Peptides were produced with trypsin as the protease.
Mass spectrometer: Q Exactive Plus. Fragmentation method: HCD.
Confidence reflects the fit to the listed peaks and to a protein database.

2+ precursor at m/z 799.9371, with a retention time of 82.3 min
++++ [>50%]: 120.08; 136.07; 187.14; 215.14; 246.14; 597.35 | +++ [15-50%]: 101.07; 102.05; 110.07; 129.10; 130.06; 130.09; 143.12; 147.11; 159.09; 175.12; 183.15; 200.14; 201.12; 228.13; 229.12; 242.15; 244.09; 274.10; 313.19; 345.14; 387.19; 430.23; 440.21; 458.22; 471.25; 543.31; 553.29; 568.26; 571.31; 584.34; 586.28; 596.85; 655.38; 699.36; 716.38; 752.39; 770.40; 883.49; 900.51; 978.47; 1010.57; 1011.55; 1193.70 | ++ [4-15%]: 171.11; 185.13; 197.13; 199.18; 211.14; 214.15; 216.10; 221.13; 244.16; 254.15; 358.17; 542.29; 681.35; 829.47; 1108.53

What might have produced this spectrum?
LTGDALQAIDK[GG]LNI
Match confidence: high, 90%

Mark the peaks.
- y_2, 246.14
- y_5, 716.38
- y_6, 829.47
- y_7, 900.51
- b_2, 215.14
- b_4, 387.19
- b_5, 458.22
- b_6, 571.31
- b_7, 699.36
- b_8, 770.40
- b_9, 883.49
- y_2-H2O, 228.13
- y_2-NH3, 229.12
- y_4-NH3, 584.34
- y_8-NH3, 1011.55
- b_2-H2O, 197.13
- b_3-H2O, 254.15
- b_5-H2O, 440.21
- b_6-H2O, 553.29
- b_7-H2O, 681.35
- b_8-H2O, 752.39
- a_2, 187.14
- a_3, 244.16
- a_5, 430.23
- a_6, 543.31
- internal-AL, 185.13
- internal-LQ-CO, 214.15
- internal-LQ, 242.15
- internal-GDA, 244.09
- internal-TGD, 274.10
- internal-ALQ, 313.19
- internal-TGDA, 345.14
- internal-IDK[GG], 471.25
- internal-AIDK[GG], 542.29
- Imm-Q, 101.07

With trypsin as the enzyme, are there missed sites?
Missed cleavages: none.

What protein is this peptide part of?
L-ornithine N5-acetyltransferase NATA1 (NATA1, Q9ZV05), residues 215 to 228; the same sequence is also encoded elsewhere (other genes: 1).

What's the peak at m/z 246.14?
The peak at m/z 246.14 is assigned to y_2, which represents the last 2 residues (NI), charge 1+.

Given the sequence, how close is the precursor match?
m/z (calc) = 799.9410; error = -4.9 ppm.